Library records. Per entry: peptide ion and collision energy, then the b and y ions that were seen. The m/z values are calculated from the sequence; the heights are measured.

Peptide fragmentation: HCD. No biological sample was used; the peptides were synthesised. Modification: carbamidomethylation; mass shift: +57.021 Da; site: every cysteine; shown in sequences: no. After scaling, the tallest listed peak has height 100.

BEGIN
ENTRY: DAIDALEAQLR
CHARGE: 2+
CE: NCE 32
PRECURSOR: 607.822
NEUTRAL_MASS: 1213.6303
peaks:
MZ=175.119|INT=8 "y1"
MZ=187.071|INT=25 "b2"
MZ=288.203|INT=4 "y2"
MZ=300.155|INT=19 "b3"
MZ=415.182|INT=11 "b4"
MZ=416.262|INT=7 "y3"
MZ=486.219|INT=10 "b5"
MZ=487.299|INT=29 "y4"
MZ=599.304|INT=4 "b6"
MZ=616.341|INT=50 "y5"
MZ=728.346|INT=1 "b7"
MZ=729.425|INT=44 "y6"
MZ=800.462|INT=41 "y7"
MZ=915.489|INT=100 "y8"
MZ=1028.573|INT=9 "y9"
END

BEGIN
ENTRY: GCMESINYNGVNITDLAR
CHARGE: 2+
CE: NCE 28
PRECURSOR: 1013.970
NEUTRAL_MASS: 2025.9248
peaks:
MZ=175.119|INT=23 "y1"
MZ=218.059|INT=44 "b2"
MZ=246.156|INT=23 "y2"
MZ=349.100|INT=11 "b3"
MZ=359.240|INT=25 "y3"
MZ=474.267|INT=23 "y4"
MZ=478.142|INT=27 "b4"
MZ=575.315|INT=58 "y5"
MZ=678.259|INT=18 "b6"
MZ=688.399|INT=8 "y6"
MZ=792.302|INT=6 "b7"
MZ=802.442|INT=73 "y7"
MZ=901.510|INT=18 "y8"
MZ=958.532|INT=64 "y9"
MZ=1072.575|INT=100 "y10"
MZ=1235.638|INT=53 "y11"
MZ=1349.681|INT=95 "y12"
MZ=1462.765|INT=9 "y13"
MZ=1549.797|INT=23 "y14"
END

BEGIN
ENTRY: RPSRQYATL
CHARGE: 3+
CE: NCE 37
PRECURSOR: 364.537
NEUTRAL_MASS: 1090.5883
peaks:
MZ=132.102|INT=100 "y1"
MZ=233.150|INT=12 "y2"
MZ=249.151|INT=67 "b4²⁺"
MZ=254.161|INT=19 "b2"
MZ=313.180|INT=91 "b5²⁺"
MZ=341.193|INT=19 "b3"
MZ=394.712|INT=48 "b6²⁺"
MZ=430.230|INT=16 "b7²⁺"
MZ=467.250|INT=18 "y4"
MZ=497.294|INT=31 "b4"
MZ=788.416|INT=11 "b6"
END

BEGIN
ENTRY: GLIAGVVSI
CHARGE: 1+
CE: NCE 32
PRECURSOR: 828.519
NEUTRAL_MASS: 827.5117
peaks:
MZ=132.102|INT=3 "y1"
MZ=171.113|INT=17 "b2"
MZ=219.134|INT=36 "y2"
MZ=284.197|INT=92 "b3"
MZ=318.202|INT=21 "y3"
MZ=355.234|INT=29 "b4"
MZ=412.255|INT=84 "b5"
MZ=474.292|INT=2 "y5"
MZ=511.324|INT=100 "b6"
MZ=545.329|INT=3 "y6"
MZ=610.392|INT=12 "b7"
MZ=658.413|INT=1 "y7"
MZ=697.424|INT=4 "b8"
END

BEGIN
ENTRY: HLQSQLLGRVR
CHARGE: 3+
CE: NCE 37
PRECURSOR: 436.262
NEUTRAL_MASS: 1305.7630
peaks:
MZ=175.119|INT=64 "y1"
MZ=244.159|INT=3 "y4²⁺"
MZ=251.150|INT=62 "b2"
MZ=274.187|INT=11 "y2"
MZ=300.701|INT=4 "y5²⁺"
MZ=357.243|INT=6 "y6²⁺"
MZ=379.209|INT=7 "b3"
MZ=421.272|INT=10 "y7²⁺"
MZ=430.288|INT=1 "y3"
MZ=464.788|INT=36 "y8²⁺"
MZ=466.241|INT=5 "b4"
MZ=487.310|INT=19 "y4"
MZ=517.299|INT=2 "b9²⁺"
MZ=528.817|INT=82 "y9²⁺"
MZ=585.359|INT=100 "y10²⁺"
MZ=594.299|INT=10 "b5"
MZ=600.394|INT=21 "y5"
MZ=707.383|INT=3 "b6"
MZ=713.478|INT=13 "y6"
MZ=841.537|INT=5 "y7"
MZ=928.569|INT=17 "y8"
END

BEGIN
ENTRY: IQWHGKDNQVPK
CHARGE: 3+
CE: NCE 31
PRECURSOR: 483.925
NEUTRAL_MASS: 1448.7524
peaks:
MZ=147.113|INT=15 "y1"
MZ=242.150|INT=28 "b2"
MZ=244.166|INT=100 "y2"
MZ=343.234|INT=5 "y3"
MZ=414.732|INT=1 "y7²⁺"
MZ=428.229|INT=2 "b3"
MZ=433.219|INT=2 "b7²⁺"
MZ=443.243|INT=9 "y8²⁺"
MZ=471.293|INT=2 "y4"
MZ=490.241|INT=2 "b8²⁺"
MZ=511.773|INT=44 "y9²⁺"
MZ=554.270|INT=4 "b9²⁺"
MZ=565.288|INT=2 "b4"
MZ=585.336|INT=8 "y5"
MZ=603.804|INT=4 "b10²⁺"
MZ=604.812|INT=57 "y10²⁺"
MZ=652.331|INT=3 "b11²⁺"
MZ=668.841|INT=26 "y11²⁺"
MZ=700.362|INT=8 "y6"
MZ=828.457|INT=3 "y7"
MZ=885.479|INT=25 "y8"
MZ=1022.538|INT=6 "y9"
END

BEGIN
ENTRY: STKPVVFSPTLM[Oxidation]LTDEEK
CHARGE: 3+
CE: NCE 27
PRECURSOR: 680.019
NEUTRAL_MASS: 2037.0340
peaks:
MZ=147.113|INT=7 "y1"
MZ=189.087|INT=3 "b2"
MZ=276.155|INT=8 "y2"
MZ=317.182|INT=2 "b3"
MZ=380.224|INT=5 "b7²⁺"
MZ=405.198|INT=5 "y3"
MZ=423.740|INT=8 "b8²⁺"
MZ=441.200|INT=7 "y7²⁺"
MZ=472.266|INT=2 "b9²⁺"
MZ=497.742|INT=12 "y8²⁺"
MZ=513.303|INT=7 "b5"
MZ=520.225|INT=13 "y4"
MZ=522.790|INT=6 "b10²⁺"
MZ=548.266|INT=2 "y9²⁺"
MZ=596.792|INT=100 "y10²⁺"
MZ=612.372|INT=31 "b6"
MZ=621.273|INT=31 "y5"
MZ=640.308|INT=18 "y11²⁺"
MZ=652.850|INT=5 "b12²⁺"
MZ=734.357|INT=40 "y6"
MZ=759.440|INT=23 "b7"
MZ=846.472|INT=40 "b8"
MZ=861.437|INT=3 "y15²⁺"
MZ=881.392|INT=50 "y7"
MZ=994.476|INT=22 "y8"
MZ=1044.572|INT=12 "b10"
MZ=1095.524|INT=16 "y9"
MZ=1157.656|INT=3 "b11"
MZ=1192.577|INT=29 "y10"
MZ=1279.609|INT=7 "y11"
END

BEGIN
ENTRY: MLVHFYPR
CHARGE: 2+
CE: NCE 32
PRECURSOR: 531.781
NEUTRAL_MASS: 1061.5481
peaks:
MZ=175.119|INT=5 "y1"
MZ=245.132|INT=45 "b2"
MZ=272.172|INT=10 "y2"
MZ=344.200|INT=4 "b3"
MZ=360.185|INT=100 "y5²⁺"
MZ=409.719|INT=37 "y6²⁺"
MZ=435.235|INT=21 "y3"
MZ=466.261|INT=13 "y7²⁺"
MZ=481.259|INT=8 "b4"
MZ=582.303|INT=63 "y4"
MZ=628.328|INT=4 "b5"
MZ=719.362|INT=53 "y5"
MZ=791.391|INT=2 "b6"
MZ=818.431|INT=28 "y6"
MZ=931.515|INT=5 "y7"
END

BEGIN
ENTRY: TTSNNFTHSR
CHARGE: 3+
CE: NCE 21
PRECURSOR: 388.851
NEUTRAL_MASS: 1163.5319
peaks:
MZ=200.109|INT=2 "y3²⁺"
MZ=203.103|INT=19 "b2"
MZ=250.632|INT=2 "y4²⁺"
MZ=262.151|INT=7 "y2"
MZ=324.167|INT=2 "y5²⁺"
MZ=381.188|INT=8 "y6²⁺"
MZ=399.210|INT=11 "y3"
MZ=438.210|INT=13 "y7²⁺"
MZ=481.726|INT=100 "y8²⁺"
MZ=500.258|INT=16 "y4"
MZ=518.221|INT=1 "b5"
MZ=532.249|INT=34 "y9²⁺"
MZ=647.326|INT=8 "y5"
MZ=761.369|INT=6 "y6"
END